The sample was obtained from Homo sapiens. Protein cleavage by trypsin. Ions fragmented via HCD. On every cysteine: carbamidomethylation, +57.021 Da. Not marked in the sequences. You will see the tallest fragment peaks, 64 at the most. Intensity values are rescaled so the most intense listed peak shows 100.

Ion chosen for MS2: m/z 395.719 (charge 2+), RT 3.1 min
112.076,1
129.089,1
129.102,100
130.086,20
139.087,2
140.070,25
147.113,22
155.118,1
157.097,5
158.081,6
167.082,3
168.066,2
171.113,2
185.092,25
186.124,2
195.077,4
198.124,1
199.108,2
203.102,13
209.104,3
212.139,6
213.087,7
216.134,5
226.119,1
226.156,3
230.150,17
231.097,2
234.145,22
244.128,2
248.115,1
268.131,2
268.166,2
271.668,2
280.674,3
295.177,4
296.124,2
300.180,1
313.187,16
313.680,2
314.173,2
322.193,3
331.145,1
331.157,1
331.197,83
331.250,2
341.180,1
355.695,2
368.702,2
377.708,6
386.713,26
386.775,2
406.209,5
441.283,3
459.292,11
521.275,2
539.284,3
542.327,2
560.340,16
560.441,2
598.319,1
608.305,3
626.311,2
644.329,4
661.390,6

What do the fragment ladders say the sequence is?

The precursor at m/z 395.719, charge 2+, has a neutral mass of 789.423 Da.

y ladder from the C-terminus, baseline water + proton = 19.018:
y1 147.113: +128.095 = K
y2 234.145: +87.032 = S
y3 331.197: +97.052 = P
y4 459.292: +128.095 = K
y5 560.340: +101.048 = T
y6 661.390: +101.050 = T
From the end of the y ladder to the whole peptide (MH+): 129.04 = E

b ions in order from the N-terminus, measured from a proton (1.007):
b2 231.097: +230.090 = a gap consistent with E + T, or M + V
b? 644.329: +413.232 = residues not identified by this step
From the final b ion to the full peptide (MH+, water subtracted): 128.09 = K

The matched peptide is ETTKPSK, calculated mass 789.423 Da.

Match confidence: confident, 99%
What each peak is: 129.10 y1-H2O, 130.09 y1-NH3, 147.11 y1, 157.10 internal-PS-CO, 167.08 internal-PS-H2O, 185.09 internal-PS, 203.10 a2, 213.09 b2-H2O, 216.13 y2-H2O, 226.16 internal-KP, 230.15 y4(2+), 231.10 b2, 234.15 y2, 271.67 y5-H2O(2+), 280.67 y5(2+), 313.19 y3-H2O, 314.17 y3-NH3, 322.19 y6-H2O(2+), 331.20 y3, 386.71 p-H2O(2+), 441.28 y4-H2O, 459.29 y4, 539.28 b5-H2O, 542.33 y5-H2O, 560.34 y5, 626.31 b6-H2O, 644.33 b6, 661.39 y6